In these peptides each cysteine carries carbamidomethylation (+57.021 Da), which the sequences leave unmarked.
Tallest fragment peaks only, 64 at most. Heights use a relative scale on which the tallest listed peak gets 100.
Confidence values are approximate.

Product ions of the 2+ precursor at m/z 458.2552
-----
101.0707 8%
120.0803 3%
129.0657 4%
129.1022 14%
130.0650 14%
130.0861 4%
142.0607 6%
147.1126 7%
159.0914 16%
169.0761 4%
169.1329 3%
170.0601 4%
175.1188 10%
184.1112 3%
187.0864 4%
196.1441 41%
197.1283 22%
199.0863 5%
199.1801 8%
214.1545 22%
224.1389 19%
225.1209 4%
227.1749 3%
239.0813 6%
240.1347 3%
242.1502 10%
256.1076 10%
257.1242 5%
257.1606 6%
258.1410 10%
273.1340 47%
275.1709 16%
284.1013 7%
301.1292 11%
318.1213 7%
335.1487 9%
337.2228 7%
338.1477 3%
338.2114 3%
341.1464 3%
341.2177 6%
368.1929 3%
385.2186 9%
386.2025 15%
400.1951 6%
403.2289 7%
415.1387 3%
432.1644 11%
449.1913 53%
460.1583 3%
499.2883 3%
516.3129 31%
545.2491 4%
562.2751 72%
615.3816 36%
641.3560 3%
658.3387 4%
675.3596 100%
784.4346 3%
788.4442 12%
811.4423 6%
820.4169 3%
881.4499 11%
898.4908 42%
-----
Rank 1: NWVLQQK (prob. 0.99)
Calculated mass: 914.4974 Da
Precursor error: -1.7 ppm
Bond coverage: 5 of 6
Residues the ladder does not order: N1-W2
Ions assigned: 101.0707 = Imm-Q | 129.1022 = y1-18 | 130.0861 = y1-17 | 147.1126 = y1 | 159.0914 = Imm-W | 257.1606 = y2-18 | 258.1410 = y2-17 | 273.1340 = a2 | 275.1709 = y2 | 284.1013 = b2-17 | 301.1292 = b2 | 341.2177 = internal VLQ | 385.2186 = y3-18 | 386.2025 = y3-17 | 400.1951 = b3 | 403.2289 = y3 | 499.2883 = y4-17 | 516.3129 = y4 | 615.3816 = y5 | 784.4346 = y6-17

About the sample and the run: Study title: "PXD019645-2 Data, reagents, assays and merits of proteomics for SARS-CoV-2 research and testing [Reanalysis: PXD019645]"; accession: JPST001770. Cleavage enzyme: trypsin. The instrument used was Orbitrap Fusion Lumos.